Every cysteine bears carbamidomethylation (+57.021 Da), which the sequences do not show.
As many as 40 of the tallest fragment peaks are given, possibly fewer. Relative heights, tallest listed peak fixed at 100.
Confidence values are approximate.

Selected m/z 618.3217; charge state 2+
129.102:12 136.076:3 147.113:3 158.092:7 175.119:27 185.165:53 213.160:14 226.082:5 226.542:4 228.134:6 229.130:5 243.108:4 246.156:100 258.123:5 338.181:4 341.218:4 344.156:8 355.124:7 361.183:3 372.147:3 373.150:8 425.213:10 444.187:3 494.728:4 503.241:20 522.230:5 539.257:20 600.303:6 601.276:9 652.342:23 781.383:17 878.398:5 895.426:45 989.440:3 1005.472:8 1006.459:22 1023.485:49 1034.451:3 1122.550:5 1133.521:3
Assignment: LVQNELNSYR, 99%
Modifications: none; Formula: C53H86N16O18; Mass error: -1.4 ppm; Share of listed intensity explained: 64%; Backbone bonds with an ion: 9 of 9; Species: Fervidobacterium pennivorans; Measured neutral mass: 1234.629 Da; Cleavage: one end was not made by the enzyme; Order taken from the database: none
Interpreted peaks:
129.102 12 ?
136.076 3 Y immonium
147.113 3 ?
158.092 7 y(1)-NH3
175.119 27 y(1)
185.165 53 a(2)
213.160 14 b(2)
226.082 5 ?
226.542 4 ?
228.134 6 int(VQ)
229.130 5 ?
243.108 4 int(QN)
246.156 100 ?
258.123 5 ?
338.181 4 y(2)
341.218 4 b(3)
344.156 8 ?
355.124 7 ?
361.183 3 ?
372.147 3 ?
373.150 8 ?
425.213 10 y(3)
444.187 3 ?
494.728 4 ?
503.241 20 y(8)-H2O^2+
522.230 5 y(4)-NH3
539.257 20 y(4)
600.303 6 ?
601.276 9 ?
652.342 23 y(5)
781.383 17 y(6)
878.398 5 y(7)-NH3
895.426 45 y(7)
989.440 3 ?
1005.472 8 y(8)-H2O
1006.459 22 y(8)-NH3
1023.485 49 y(8)
1034.451 3 ?
1122.550 5 y(9)
1133.521 3 ?

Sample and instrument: The sample derives from Fervidobacterium pennivorans DSM 9078. Sample conditions: strain: DSM 9078; genome: CP003260. Proteins were digested with trypsin. Run on Orbitrap Exploris 480.